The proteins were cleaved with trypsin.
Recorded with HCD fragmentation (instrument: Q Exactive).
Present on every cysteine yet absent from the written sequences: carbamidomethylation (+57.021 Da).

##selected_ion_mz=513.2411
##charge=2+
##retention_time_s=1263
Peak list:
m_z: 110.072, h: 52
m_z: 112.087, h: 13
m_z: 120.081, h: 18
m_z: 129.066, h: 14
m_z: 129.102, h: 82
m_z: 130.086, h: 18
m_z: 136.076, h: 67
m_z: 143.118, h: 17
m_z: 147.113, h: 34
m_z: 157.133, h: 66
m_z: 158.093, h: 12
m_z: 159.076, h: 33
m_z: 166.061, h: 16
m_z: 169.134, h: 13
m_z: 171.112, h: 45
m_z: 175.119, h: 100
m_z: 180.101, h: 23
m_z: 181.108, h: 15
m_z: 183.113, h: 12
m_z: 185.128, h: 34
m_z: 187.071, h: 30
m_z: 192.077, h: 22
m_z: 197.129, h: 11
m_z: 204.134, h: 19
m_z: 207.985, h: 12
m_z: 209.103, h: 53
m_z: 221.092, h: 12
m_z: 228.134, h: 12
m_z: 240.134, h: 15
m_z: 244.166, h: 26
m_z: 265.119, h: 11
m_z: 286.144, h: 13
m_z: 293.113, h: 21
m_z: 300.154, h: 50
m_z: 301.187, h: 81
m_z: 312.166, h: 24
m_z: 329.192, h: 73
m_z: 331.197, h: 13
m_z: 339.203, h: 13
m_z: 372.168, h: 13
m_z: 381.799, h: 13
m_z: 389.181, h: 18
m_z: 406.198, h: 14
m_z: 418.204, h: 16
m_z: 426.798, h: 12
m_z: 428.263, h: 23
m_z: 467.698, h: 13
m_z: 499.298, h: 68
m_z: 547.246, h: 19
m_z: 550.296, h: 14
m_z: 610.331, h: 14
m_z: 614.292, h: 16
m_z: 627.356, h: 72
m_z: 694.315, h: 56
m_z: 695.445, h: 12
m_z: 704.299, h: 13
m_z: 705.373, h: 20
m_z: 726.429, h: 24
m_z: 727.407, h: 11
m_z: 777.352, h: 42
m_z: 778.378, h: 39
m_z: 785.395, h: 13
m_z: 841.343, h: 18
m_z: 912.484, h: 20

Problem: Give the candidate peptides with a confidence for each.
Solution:
* ALM[Oxidation]FEQDR: secure, 99%

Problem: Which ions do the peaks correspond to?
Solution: y1 175.119, a2 157.133, y5 694.315, y6-CH4SO 777.352, b2 185.128, y4 547.246, y6 841.343, imm. F 120.081, y3 418.204, imm. R-NH3 112.087, y1-NH3 158.093, y4-H2O^2 265.119

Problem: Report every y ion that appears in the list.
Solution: y1, y3, y4, y5 and y6.